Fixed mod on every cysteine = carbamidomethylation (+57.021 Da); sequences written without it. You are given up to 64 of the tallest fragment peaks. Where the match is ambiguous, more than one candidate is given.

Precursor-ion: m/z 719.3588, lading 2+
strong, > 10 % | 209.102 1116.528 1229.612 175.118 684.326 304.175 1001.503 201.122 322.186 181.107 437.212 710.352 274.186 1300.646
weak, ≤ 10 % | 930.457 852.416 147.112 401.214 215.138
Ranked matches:
1. HAIN(+0.98)AFVPGEPER - 99%
Molecular formula: C64H96N18O20
Theoretical neutral mass: 1436.7048 Da
Precursor error: -1.2 ppm
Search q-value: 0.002
Measured neutral mass: 1436.703 Da
Order not shown by the fragments: F6-V7, P8-E10, P11-E12
Peak annotations: 209.102 b2, 1116.528 y10, 1229.612 y11, 175.118 y1, 684.326 y6, 304.175 b3-H2O, 1001.503 y9, 322.186 b3, 181.107 a2, 437.212 b4, 710.352 p-H2O²⁺, 1300.646 y12, 930.457 y8, 401.214 y3

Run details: The digestion used trypsin. Analysis was carried out on Q Exactive HF.